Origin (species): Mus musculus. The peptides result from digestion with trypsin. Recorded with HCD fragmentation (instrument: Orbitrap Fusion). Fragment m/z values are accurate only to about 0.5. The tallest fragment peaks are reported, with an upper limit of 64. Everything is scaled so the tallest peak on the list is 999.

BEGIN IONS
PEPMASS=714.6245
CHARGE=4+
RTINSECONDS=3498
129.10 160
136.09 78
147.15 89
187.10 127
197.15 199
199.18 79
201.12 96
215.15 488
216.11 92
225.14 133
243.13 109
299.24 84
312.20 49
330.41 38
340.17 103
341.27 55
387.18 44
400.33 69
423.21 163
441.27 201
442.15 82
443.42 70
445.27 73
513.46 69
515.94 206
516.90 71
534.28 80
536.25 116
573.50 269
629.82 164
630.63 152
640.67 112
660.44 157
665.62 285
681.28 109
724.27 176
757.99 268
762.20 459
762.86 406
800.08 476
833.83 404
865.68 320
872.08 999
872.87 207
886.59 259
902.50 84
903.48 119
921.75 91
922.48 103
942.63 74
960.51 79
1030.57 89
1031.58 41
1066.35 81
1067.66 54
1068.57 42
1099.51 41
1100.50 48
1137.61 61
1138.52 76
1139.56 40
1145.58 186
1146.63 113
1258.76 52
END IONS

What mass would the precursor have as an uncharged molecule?
Applying (m/z − 1.00728) × 4 yields 2854.469 Da.

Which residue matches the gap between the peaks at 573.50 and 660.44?
Observed 86.94, residue mass 87.03, matched to serine (S).

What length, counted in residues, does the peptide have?
The peptide is 27 residues long.

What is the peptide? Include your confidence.
EIDTLNERLAGEGQAIDGAELSKGQLK, probability 0.99

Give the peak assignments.
m/z 129.10: y1-H2O
m/z 147.15: y1
m/z 215.15: a2
m/z 225.14: b2-H2O
m/z 243.13: b2
m/z 340.17: b3-H2O
m/z 387.18: y7++
m/z 441.27: b4-H2O
m/z 442.15: b4-H2O isotope
m/z 445.27: y4
m/z 515.94: y10++
m/z 573.50: y5
m/z 660.44: y6
m/z 665.62: y13++
m/z 681.28: y20+++
m/z 724.27: y21+++
m/z 757.99: y15++
m/z 762.20: y22+++
m/z 833.83: y24+++
m/z 872.08: y25+++
m/z 886.59: y18++
m/z 902.50: y8
m/z 1030.57: y10
m/z 1031.58: y10 isotope
m/z 1067.66: b9-NH3
m/z 1068.57: b9-NH3 isotope
m/z 1137.61: b10-H2O
m/z 1138.52: b10-NH3
m/z 1139.56: b10-NH3 isotope
m/z 1145.58: y11
m/z 1146.63: y11 isotope
m/z 1258.76: y12

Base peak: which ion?
The peak at m/z 872.08 belongs to y25+++, i.e. the last 25 residues (DTLNERLAGEGQAIDGAELSKGQLK), charge 3+.